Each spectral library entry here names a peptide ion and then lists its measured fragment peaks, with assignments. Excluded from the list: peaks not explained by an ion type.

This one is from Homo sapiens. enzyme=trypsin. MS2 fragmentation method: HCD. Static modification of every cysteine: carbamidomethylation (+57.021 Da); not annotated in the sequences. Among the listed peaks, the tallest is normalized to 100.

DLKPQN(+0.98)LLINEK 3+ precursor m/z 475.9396
129.103 59 y(1)-H2O
130.087 8 y(1)-NH3
147.114 14 y(1)
199.182 14 LL-CO internal
201.124 92 a(2)
226.119 8 PQ internal
226.156 10 KP internal
227.177 9 LL internal
228.135 9 IN internal
229.119 19 b(2)
244.094 12 QN(+0.98) internal
258.147 20 y(2)-H2O
276.156 14 y(2)
339.204 4 b(3)-H2O
341.147 32 PQN(+0.98) internal
341.220 8 LIN internal
349.182 10 b(6)++
357.177 7 QN(+0.98)L internal
357.217 6 b(3)
373.173 16 y(3)-NH3
390.201 65 y(3)
454.233 9 PQN(+0.98)L internal
469.244 26 KPQN(+0.98) internal
503.285 100 y(4)
535.302 9 y(9)++
582.329 17 b(5)
599.349 39 y(10)++
616.369 95 y(5)
679.349 8 b(6)-H2O
697.354 72 b(6)
729.455 12 y(6)
792.431 4 b(7)-H2O
810.435 25 b(7)
844.482 9 y(7)
1069.588 9 y(9)
ID confidence: 99%